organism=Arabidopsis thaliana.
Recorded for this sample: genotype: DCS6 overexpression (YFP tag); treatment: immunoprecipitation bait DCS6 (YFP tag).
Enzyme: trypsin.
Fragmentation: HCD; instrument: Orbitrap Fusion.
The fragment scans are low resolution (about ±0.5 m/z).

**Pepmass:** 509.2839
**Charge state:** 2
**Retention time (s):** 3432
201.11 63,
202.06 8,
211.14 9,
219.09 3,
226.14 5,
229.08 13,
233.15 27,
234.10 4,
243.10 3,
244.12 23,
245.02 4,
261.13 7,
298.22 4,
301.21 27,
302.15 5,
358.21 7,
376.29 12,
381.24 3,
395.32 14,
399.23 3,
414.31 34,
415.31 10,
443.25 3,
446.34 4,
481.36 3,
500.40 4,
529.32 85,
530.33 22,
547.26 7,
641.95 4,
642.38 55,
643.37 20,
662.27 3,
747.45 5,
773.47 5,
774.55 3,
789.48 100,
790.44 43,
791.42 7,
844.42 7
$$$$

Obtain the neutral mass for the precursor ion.
From (m/z − 1.00728) × 2 we get 1016.553 Da.

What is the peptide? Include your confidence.
  EVFIDLGPK (confident)

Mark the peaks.
y7 at 789.48 | y5 at 529.32 | a2 at 201.11 | y6 at 642.38 | y7 iso1 at 790.44 | y4 at 414.31 | y3 at 301.21 | y2 at 244.12 | y5 iso1 at 530.33 | y6 iso1 at 643.37 | y7^2 at 395.32 | b2 at 229.08 | b3 at 376.29 | y4 iso1 at 415.31 | b2-18 at 211.14 | b3-18 at 358.21 | y2-18 at 226.14 | prec-18^2 at 500.40